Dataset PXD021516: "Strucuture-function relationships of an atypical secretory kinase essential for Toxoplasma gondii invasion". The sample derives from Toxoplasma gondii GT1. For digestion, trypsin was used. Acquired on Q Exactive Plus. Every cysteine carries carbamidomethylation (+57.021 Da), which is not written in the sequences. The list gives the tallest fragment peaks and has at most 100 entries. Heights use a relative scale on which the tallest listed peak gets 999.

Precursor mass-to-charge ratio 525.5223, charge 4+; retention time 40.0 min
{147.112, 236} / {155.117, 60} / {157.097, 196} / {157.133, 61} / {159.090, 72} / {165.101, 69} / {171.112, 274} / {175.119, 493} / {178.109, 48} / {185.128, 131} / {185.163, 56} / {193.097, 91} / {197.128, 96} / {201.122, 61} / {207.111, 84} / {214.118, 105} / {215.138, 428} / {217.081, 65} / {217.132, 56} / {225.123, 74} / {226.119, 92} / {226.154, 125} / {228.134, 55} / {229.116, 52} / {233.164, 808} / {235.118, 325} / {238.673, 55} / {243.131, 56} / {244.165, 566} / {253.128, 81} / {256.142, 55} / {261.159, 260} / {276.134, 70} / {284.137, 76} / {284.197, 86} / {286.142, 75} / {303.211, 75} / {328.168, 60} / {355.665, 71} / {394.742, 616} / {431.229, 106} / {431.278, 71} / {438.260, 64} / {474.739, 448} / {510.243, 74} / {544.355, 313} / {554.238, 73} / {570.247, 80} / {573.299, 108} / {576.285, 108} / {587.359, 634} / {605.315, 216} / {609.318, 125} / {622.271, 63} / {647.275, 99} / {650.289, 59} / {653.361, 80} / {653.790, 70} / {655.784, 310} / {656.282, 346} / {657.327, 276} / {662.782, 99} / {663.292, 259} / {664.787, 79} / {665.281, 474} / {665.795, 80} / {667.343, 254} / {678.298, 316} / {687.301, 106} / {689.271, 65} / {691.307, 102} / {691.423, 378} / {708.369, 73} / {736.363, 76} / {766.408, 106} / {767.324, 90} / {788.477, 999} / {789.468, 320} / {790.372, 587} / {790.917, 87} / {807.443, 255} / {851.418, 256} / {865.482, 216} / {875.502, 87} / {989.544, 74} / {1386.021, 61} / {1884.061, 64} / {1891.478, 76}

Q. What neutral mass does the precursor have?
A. By the relation M = (m/z − 1.00728) × 4, M is 2098.060 Da.

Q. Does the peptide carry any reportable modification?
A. No, none to report.

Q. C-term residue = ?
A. Arginine (R).

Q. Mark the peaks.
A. 175.12 is y(1); 303.21 is y(2); 431.28 is y(3); 544.36 is y(4); 691.42 is y(5); 788.48 is y(6); 394.74 is y(6)(2+); 875.50 is y(7); 438.26 is y(7)(2+); 989.54 is y(8); 605.32 is y(15)(3+); 171.11 is b(2); 286.14 is b(3); 708.37 is y(12)-NH3(2+); 510.24 is internal PHFQ

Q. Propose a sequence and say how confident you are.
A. IGDPHFQVSENSPFLQKR
How sure: confident, 98%
Probable second peptide in the scan: LAVVLDYTR (2+, m/z 525.30): 185.13 is b(2); 284.20 is b(3); 667.34 is y(5); 766.41 is y(6); 865.48 is y(7)